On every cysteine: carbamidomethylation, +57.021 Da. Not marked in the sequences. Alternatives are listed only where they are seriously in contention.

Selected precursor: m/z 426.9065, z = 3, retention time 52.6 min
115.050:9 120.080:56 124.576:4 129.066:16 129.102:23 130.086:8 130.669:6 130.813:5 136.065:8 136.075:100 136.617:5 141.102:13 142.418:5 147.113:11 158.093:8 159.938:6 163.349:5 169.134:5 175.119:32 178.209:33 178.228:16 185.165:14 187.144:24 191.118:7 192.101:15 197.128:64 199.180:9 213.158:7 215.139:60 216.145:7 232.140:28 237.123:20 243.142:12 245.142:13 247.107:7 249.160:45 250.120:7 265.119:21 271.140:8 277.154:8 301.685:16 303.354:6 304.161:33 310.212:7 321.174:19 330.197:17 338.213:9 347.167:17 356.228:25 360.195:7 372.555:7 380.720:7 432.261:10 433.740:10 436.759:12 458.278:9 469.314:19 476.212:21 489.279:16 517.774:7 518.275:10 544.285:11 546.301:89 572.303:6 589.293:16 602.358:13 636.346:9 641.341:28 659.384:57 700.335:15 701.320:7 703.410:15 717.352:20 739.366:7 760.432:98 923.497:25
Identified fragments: {"Y immonium": 136.075, "y1-NH3": 158.093, "y1": 175.119, "a2": 215.139, "y2": 304.161, "y4^2": 330.197, "y5^2": 380.720, "b8-NH3^2": 544.285, "y3": 546.301, "y4": 659.384, "y5": 760.432, "y6": 923.497}
Sequence: EIIYTLK(gg)ER
Confidence in the match: almost certain, 99%
Modifications: a diglycine remnant of ubiquitin on K7
Monoisotopic mass: 1277.6980 Da
Error: -0.2 ppm
Intensity explained: 37%
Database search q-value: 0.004
Organism: Homo sapiens

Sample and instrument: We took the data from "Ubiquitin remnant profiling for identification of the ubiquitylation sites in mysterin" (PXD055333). Sample source (organism): Homo sapiens. Conditions of this sample: strain: HEK293T; material: cells; genotype: mysterin wild type overexpression; extract: K-ε-GG ubiquitin remnant peptide enrichment. Digestion: trypsin. Setup: Orbitrap Fusion Lumos, HCD.